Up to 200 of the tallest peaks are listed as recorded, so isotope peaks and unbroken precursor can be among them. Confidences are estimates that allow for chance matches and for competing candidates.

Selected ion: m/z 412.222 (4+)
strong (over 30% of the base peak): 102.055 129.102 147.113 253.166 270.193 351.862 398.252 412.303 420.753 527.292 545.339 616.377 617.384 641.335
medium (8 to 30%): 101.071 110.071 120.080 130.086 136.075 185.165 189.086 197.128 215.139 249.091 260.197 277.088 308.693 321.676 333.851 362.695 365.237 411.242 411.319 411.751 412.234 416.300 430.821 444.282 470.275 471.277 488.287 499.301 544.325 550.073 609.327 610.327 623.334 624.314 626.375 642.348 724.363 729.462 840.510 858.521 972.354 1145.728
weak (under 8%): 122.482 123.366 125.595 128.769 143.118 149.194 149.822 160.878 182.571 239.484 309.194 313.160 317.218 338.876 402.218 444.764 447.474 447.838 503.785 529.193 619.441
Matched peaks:
y1: 147.11
y2: 260.20
y3: 416.30
y4: 545.34
y5: 616.38
y5²⁺: 308.69
y6: 729.46
y6²⁺: 365.24
b2: 270.19
b3: 398.25
b4: 527.29
b5: 641.34
y1-H2O: 129.10
y1-NH3: 130.09
y7-H2O²⁺: 420.75
b2-NH3: 253.17
b5-H2O: 623.33
b5-NH3: 624.31
a4: 499.30
internal M[Oxidation]E-CO: 249.09
internal M[Oxidation]E: 277.09
internal LAER: 470.28
immonium Q: 101.07
immonium E: 102.06
y5²⁺ iso1: 309.19
y5 iso1: 617.38
Best match: LRQENM[Oxidation]ELAERLK
Conf.: firm, 99%
Elemental formula: C68H120N22O23S
Backbone bonds with an ion: 10 of 12
Taxon: Homo sapiens
Measured neutral mass: 1644.859 Da
Residues the ladder does not order: L1-R2, M6-E7

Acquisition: The sample derives from Homo sapiens. The digesting enzyme was trypsin. Fragmented using HCD.